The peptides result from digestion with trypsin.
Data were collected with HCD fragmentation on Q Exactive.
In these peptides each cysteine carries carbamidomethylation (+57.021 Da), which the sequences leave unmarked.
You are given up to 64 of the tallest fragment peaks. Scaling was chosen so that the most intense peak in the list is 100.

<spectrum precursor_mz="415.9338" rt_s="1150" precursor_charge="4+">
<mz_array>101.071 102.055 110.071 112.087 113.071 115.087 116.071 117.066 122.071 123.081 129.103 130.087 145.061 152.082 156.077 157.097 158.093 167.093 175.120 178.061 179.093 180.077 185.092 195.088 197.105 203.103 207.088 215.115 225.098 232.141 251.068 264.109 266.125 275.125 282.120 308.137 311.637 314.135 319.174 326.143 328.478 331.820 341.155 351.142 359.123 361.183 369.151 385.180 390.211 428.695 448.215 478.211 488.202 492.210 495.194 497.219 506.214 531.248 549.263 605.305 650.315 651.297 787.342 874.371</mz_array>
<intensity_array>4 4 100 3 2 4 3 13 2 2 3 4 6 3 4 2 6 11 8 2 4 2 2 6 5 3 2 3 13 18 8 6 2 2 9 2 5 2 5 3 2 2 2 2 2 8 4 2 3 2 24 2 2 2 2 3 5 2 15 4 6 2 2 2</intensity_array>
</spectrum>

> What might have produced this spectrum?
SGHSGSHHSHTTSQ[Deamidated]GR - 0.99

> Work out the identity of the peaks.
110.071 → imm. H
112.087 → imm. R-NH3
117.066 → a2
145.061 → b2
158.093 → y1-NH3
167.093 → internal-GH-CO
175.120 → y1
185.092 → internal-TT-H2O
195.088 → internal-GH
197.105 → internal-HS-CO
203.103 → internal-TT
207.088 → internal-HS-H2O
215.115 → y2-NH3
225.098 → internal-HS
232.141 → y2
264.109 → b3-H2O
275.125 → internal-HH
282.120 → b3
341.155 → a4
351.142 → b4-H2O
361.183 → y3
369.151 → b4
385.180 → y7-H2O++
428.695 → y8-H2O++
448.215 → y4
495.194 → b6-H2O
506.214 → b10++
531.248 → y5-H2O
549.263 → y5
650.315 → y6
787.342 → y15++

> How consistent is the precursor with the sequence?
With a calculated m/z of 415.9347, the error comes to -2.2 ppm.